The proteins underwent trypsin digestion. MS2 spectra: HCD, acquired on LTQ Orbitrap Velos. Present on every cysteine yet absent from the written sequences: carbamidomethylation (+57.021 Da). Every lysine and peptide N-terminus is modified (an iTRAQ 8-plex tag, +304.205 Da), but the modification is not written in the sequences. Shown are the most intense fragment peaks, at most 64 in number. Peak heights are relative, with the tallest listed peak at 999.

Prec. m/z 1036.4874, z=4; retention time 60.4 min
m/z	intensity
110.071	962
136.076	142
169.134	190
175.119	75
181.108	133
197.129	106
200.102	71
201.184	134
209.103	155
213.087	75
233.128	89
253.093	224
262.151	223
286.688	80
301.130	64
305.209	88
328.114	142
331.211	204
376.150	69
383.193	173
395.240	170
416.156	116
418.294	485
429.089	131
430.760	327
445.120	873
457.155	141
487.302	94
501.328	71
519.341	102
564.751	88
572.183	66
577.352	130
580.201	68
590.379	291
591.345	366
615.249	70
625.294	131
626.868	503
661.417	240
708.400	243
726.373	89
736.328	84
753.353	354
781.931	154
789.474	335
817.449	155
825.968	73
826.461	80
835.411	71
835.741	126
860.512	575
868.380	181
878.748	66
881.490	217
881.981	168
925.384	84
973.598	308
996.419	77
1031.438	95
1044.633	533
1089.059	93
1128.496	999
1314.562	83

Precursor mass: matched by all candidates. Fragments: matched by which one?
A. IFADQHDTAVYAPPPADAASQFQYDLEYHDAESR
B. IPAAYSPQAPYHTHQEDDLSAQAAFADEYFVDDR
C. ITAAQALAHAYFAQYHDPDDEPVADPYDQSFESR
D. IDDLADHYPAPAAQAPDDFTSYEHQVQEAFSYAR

Candidate C: ITAAQALAHAYFAQYHDPDDEPVADPYDQSFESR. The counts of b and y ions that match are 3 for A, 2 for B, 26 for C and 2 for D.

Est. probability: 0.99
Assigned peaks: 110.07: imm. H, 136.08: imm. Y, 169.13: int. PV-CO, 175.12: y1, 181.11: int. AH-CO, 197.13: int. PV, 200.10: int. AQ, 209.10: int. AH, 213.09: int. DP, 253.09: int. HD, 262.15: y2, 301.13: int. YH, 305.21: cleaved tag, 328.11: int. DPD, 376.15: int. DPY, 383.19: int. PVAD, 416.16: int. YHD, 418.29: b1, 457.16: int. PDDE, 501.33: b2-H2O, 519.34: b2, 564.75: y9²⁺, 590.38: b3, 591.35: b9²⁺, 625.29: y5, 626.87: b10²⁺, 661.42: b4, 708.40: b11²⁺, 726.37: b17³⁺, 736.33: y6-NH3, 753.35: y6, 781.93: b12²⁺, 789.47: b5, 817.45: b13²⁺, 835.41: b20³⁺, 835.74: b20³⁺ 13C, 860.51: b6, 868.38: y7, 881.49: b14²⁺, 881.98: b14²⁺ 13C, 973.60: b7, 1031.44: y8, 1044.63: b8, 1089.06: b17²⁺, 1128.50: y9, 1314.56: y11